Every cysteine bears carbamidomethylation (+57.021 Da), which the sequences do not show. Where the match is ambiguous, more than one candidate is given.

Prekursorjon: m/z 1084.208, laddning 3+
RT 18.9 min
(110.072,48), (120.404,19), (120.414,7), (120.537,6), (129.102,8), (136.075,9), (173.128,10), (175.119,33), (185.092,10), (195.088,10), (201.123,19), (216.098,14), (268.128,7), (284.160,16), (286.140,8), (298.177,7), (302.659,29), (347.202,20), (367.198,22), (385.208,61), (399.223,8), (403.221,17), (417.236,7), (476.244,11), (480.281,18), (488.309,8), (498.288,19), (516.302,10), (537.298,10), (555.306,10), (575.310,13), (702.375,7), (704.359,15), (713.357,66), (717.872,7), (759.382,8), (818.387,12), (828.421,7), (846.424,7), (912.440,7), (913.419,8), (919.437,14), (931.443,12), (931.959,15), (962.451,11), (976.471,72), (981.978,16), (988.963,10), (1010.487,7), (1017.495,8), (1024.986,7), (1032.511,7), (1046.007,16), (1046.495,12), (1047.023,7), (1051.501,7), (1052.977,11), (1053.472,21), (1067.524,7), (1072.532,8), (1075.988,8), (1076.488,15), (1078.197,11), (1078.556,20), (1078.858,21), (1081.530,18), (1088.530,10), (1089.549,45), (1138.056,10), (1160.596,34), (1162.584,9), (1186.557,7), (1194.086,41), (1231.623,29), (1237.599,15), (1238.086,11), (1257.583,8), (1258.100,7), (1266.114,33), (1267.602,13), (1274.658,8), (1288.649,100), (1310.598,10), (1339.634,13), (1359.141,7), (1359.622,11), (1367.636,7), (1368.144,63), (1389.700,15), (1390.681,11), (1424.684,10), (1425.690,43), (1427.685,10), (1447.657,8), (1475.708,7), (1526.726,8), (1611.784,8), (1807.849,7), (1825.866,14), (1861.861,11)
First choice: VTTTIGFGSPNKAN[+0.9840]SYSVHGAALGTNEVEATR 0.98
Modified residues: deamidation on N14 | Theoretical neutral mass: 3249.5902 Da | Share of listed intensity explained: 71% | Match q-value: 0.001 | From protein: transketolase (LOC100837200, I1H1V5) | Residues: 323-354 | Observed mass: 3249.602 Da
Annotation: {"175.12": "y1", "347.20": "y3", "476.24": "y4", "575.31": "y5", "704.36": "y6", "818.39": "y7", "919.44": "y8", "976.47": "y9", "1089.55": "y10", "1160.60": "y11", "1231.62": "y12", "1288.65": "y13", "1425.69": "y14", "713.36": "y14^2", "1611.78": "y16", "931.44": "y18^2", "988.96": "y19^2", "1088.53": "y21^2", "1194.09": "y23^2", "1237.60": "y24^2", "1266.11": "y25^2", "1339.63": "y26^2", "1368.14": "y27^2", "1424.68": "y28^2", "1017.50": "y30^3", "201.12": "b2", "403.22": "b4", "516.30": "b5", "1274.66": "b13", "1389.70": "b14", "1825.87": "b18", "981.98": "b19^2", "1010.49": "b20^2", "1046.01": "b21^2", "1081.53": "b22^2", "1138.06": "b23^2", "1072.53": "y10-17", "1257.58": "y25-17^2", "1359.14": "y27-18^2", "1359.62": "y27-17^2", "284.16": "b3-18", "385.21": "b4-18", "498.29": "b5-18", "555.31": "b6-18", "702.38": "b7-18", "846.42": "b9-18", "173.13": "a2", "488.31": "a5", "1078.20": "precursor-18^3", "185.09": "internal-SP", "195.09": "internal-HG", "216.10": "internal-TN", "417.24": "internal-TTTI", "110.07": "immonium H", "136.08": "immonium Y"}

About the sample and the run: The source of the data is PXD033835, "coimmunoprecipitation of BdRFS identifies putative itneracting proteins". Sample origin: Brachypodium distachyon. Conditions of this sample: material: leaf; health: healthy; extract: co-immunoprecipitation eluate, in-gel trypsin digest. Peptides were produced with trypsin as the protease. Mass spectrometer Q Exactive HF, fragmentation HCD.